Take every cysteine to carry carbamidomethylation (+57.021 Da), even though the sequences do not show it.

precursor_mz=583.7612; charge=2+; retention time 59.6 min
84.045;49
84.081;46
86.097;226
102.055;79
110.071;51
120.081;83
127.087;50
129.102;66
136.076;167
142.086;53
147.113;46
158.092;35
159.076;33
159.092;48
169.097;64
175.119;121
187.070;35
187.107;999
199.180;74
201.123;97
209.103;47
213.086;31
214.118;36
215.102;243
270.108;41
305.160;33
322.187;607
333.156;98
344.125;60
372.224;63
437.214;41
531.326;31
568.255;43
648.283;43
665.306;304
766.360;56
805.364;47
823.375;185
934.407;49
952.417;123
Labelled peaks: {"y1 +R": 175.119, "y2 +F": 322.187, "y3 +D": 437.214, "y4 +M": 568.255, "y5 +P": 665.306, "y5 2+": 333.156, "y6 +T": 766.360, "y7 +G": 823.375, "y8 +E": 952.417, "b2 +DV": 215.102, "y1-NH3": 158.092, "y2-NH3": 305.160, "y5-NH3": 648.283, "y7-H2O": 805.364, "y8-H2O": 934.407, "a2": 187.107, "int. GT": 159.076, "int. EG": 187.070, "int. PMD": 344.125, "Imm-E-H2O": 84.045, "Imm-E": 102.055, "Imm-F": 120.081}
Proposed peptide: DVEGTPMDFR (prob. 99%)
Modifications: none | Bond coverage: 8 of 9 | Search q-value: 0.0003 | Neutral mass: 1165.508 Da | Order not fixed by the main ion series: D1-V2

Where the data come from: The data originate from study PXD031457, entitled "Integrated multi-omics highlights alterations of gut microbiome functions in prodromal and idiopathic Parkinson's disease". Sample details: organism: human gut metagenome; material: feces. enzyme=trypsin. Instrument: Q Exactive HF.